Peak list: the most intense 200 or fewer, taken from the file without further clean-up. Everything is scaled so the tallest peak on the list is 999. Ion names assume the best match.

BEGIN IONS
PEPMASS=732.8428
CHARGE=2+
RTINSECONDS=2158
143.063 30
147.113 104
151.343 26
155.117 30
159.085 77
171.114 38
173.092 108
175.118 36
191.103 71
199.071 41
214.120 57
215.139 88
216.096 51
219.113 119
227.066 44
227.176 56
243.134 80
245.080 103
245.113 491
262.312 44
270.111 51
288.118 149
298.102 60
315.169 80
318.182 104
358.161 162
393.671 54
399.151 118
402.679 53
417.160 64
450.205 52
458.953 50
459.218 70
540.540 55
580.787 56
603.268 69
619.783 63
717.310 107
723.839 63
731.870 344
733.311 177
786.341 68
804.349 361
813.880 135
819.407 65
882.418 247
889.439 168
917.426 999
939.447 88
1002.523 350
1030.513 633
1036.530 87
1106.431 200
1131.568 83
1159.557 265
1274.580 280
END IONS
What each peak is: 191.103 is y_2 +AT; 603.268 is b_4; 717.310 is b_5 +N; 804.349 is b_6 +S; 402.679 is b_6++; 917.426 is b_7 +L; 459.218 is b_7++; 1030.513 is b_8 +I; 1159.557 is b_9 +E; 1274.580 is b_10 +D; 173.092 is y_2-H2O; 288.118 is y_3-H2O; 417.160 is y_4-H2O; 786.341 is b_6-H2O; 393.671 is b_6-H2O++; 450.205 is b_7-H2O++; 889.439 is a_7; 1002.523 is a_8; 1131.568 is a_9; 723.839 is precursor-H2O++; 215.139 is internal IE-CO; 227.176 is internal LI; 243.134 is internal IE; 315.169 is internal NSL; 358.161 is internal IED
Rank 1: RWMENSLIEDAT
Confidence in the match: 99%
PTMs: none
Formula: C62H97N17O22S
Monoisotopic mass: 1463.6715 Da
Mass error: -0.3 ppm
Cleavages seen: 7 of 11
Precursor neutral mass: 1463.671 Da
Termini: one end was not made by the enzyme

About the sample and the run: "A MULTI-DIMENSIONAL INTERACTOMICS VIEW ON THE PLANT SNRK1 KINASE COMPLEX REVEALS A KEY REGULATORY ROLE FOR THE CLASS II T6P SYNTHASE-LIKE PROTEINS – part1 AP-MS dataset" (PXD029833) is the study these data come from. The sample was obtained from Arabidopsis thaliana. The protease here was trypsin.